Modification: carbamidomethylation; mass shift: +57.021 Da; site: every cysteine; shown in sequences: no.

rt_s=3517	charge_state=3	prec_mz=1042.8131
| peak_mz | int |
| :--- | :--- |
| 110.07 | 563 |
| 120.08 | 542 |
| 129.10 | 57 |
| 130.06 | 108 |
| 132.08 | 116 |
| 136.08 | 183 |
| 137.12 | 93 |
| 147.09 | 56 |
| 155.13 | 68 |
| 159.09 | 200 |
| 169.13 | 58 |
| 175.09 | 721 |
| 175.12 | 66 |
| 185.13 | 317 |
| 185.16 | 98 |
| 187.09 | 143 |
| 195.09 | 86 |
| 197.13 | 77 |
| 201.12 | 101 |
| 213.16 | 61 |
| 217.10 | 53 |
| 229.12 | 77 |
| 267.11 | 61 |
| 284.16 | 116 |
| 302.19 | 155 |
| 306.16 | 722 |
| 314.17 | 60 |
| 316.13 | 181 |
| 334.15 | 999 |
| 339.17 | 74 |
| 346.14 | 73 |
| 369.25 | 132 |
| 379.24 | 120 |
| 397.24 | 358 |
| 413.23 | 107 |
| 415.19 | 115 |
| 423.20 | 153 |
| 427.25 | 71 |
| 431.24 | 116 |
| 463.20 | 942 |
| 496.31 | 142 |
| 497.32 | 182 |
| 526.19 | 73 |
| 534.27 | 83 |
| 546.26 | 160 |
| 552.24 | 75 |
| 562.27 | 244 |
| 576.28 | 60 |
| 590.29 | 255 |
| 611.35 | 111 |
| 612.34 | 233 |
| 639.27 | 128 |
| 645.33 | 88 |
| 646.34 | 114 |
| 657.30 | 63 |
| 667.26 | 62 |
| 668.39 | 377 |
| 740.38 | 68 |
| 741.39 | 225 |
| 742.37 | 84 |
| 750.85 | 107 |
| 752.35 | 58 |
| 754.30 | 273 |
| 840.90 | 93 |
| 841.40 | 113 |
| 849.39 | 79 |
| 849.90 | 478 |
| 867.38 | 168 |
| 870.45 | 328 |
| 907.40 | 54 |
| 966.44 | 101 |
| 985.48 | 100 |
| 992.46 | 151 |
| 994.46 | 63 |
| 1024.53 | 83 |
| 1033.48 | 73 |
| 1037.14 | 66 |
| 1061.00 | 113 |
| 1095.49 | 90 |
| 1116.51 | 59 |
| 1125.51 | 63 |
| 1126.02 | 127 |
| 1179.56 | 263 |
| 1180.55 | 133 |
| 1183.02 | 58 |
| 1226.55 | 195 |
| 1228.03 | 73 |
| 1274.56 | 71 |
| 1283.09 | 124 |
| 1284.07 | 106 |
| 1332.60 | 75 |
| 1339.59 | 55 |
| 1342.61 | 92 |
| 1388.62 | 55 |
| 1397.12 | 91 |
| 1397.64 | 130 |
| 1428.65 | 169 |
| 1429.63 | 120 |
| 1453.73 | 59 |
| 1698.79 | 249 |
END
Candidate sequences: {"FWEVISDEHGIDPTGTYHGDSDLQLER[+10.0083]": "very high"}
PTMs: a heavy SILAC label on R27
Theoretical neutral mass: 3125.4242 Da
Share of listed intensity explained: 60%
Order taken from the database: F1-W2, G10-I11, P13-T14, G15-T16, H18-G19, S21-D22, L23-Q24
Ions assigned: immonium H at 110.07 | immonium F at 120.08 | immonium Y at 136.08 | immonium W at 159.09 | y1 at 185.13 | int VI-CO at 185.16 | int HG at 195.09 | int IS at 201.12 | int VI at 213.16 | int EV at 229.12 | int EH at 267.11 | a2 at 306.16 | y2 at 314.17 | int WE at 316.13 | b2 at 334.15 | int WEV at 415.19 | int HGID at 423.20 | y3 at 427.25 | b3 at 463.20 | a4 at 534.27 | b4 at 562.27 | y10²⁺ at 590.29 | int PTGTYH at 657.30 | y5 at 668.39 | y13²⁺ at 750.85 | y15-H2O²⁺ at 840.90 | y15-NH3²⁺ at 841.40 | y15²⁺ at 849.90 | y7 at 870.45 | y16²⁺ at 907.40 | y8 at 985.48 | y18²⁺ at 992.46 | precursor-NH3³⁺ at 1037.14 | y19²⁺ at 1061.00 | y20-H2O²⁺ at 1116.51 | y20²⁺ at 1125.51 | y20²⁺+i at 1126.02 | y10 at 1179.56 | y21²⁺ at 1183.02 | y22²⁺ at 1226.55 | y23-NH3²⁺ at 1274.56 | y23²⁺ at 1283.09 | y24²⁺ at 1332.60 | y11 at 1342.61 | y25-NH3²⁺ at 1388.62 | b12 at 1428.65 | y15 at 1698.79

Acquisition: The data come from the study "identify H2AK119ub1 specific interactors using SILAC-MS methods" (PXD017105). Species sampled: Homo sapiens. Recorded for this sample: strain: HEK293T; material: nuclear extract pull-down; extract: mononucleosome pull-down, in-gel digest; bait: H2AK119ub1 mononucleosome and unmodified H2A mononucleosome mixed. The protein sample was treated with trypsin for digestion. Peptides were fragmented with HCD and the spectra were recorded on Q Exactive.